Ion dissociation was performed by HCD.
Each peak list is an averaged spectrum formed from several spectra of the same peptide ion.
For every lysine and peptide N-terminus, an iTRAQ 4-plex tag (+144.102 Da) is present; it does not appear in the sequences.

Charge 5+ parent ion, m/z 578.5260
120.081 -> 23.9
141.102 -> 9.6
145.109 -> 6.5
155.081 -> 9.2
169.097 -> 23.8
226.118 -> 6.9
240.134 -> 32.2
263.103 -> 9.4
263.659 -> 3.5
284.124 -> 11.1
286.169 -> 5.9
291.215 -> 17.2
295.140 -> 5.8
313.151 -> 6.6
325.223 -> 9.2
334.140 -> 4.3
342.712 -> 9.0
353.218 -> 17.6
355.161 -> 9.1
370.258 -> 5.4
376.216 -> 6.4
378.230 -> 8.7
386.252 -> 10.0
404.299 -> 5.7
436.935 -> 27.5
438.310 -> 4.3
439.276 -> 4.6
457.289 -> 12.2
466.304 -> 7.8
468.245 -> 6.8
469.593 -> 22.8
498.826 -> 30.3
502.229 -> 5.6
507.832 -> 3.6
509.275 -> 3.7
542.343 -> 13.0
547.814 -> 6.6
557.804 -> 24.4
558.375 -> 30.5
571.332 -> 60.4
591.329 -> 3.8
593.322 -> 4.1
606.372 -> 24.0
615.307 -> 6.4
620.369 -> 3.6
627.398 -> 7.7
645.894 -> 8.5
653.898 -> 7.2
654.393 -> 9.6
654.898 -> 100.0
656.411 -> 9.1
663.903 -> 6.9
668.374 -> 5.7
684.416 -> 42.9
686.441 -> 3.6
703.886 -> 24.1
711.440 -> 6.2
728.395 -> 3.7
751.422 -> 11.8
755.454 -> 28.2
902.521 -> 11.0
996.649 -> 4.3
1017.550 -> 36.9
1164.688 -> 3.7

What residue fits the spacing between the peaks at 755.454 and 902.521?
Peak-to-peak difference 147.067; matches phenylalanine (F), residue mass 147.068.

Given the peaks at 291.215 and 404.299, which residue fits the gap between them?
Observed 113.084, residue mass 113.084, matched to leucine or isoleucine (L/I).

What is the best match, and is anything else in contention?
- LQANLAFDPAALLPGASPKS(ph)PGLK (confidence 0.99)

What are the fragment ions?
120.081 Imm-F; 141.102 internal PA-CO; 145.109 intact tag; 155.081 internal PG; 169.097 internal PA; 226.118 internal PGA; 240.134 internal PAA; 263.103 internal FD; 284.124 internal DPA; 291.215 y(1); 313.151 internal PGAS; 334.140 internal AFD; 353.218 internal PAAL; 355.161 internal DPAA; 370.258 internal PK; 386.252 b(2); 404.299 y(2); 439.276 b(3)-H2O; 457.289 b(3); 466.304 internal PAALL; 469.593 y(11)^3; 498.826 y(7)-H3PO4^2; 542.343 y(8)-H3PO4^2; 547.814 y(7)^2; 558.375 y(4); 571.332 b(4); 591.329 y(8)^2; 606.372 y(10)-H3PO4^2; 627.398 y(5)-H3PO4; 654.898 y(11)-H3PO4^2; 684.416 b(5); 703.886 y(11)^2; 711.440 y(12)-H3PO4^2; 751.422 y(12)-H2O^2; 755.454 b(6); 902.521 b(7); 996.649 y(7)-H3PO4; 1017.550 b(8)

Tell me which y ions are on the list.
y1, y2, y4, y7, y8 and y11.

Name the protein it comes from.
CapZ-interacting protein (Rcsd1, Q3UZA1), residues 89 to 112.

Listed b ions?
b2, b3, b4, b5, b6, b7 and b8.

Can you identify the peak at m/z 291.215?
The ion observed at m/z 291.215 is y(1). It represents the last residue (K), charge 1+.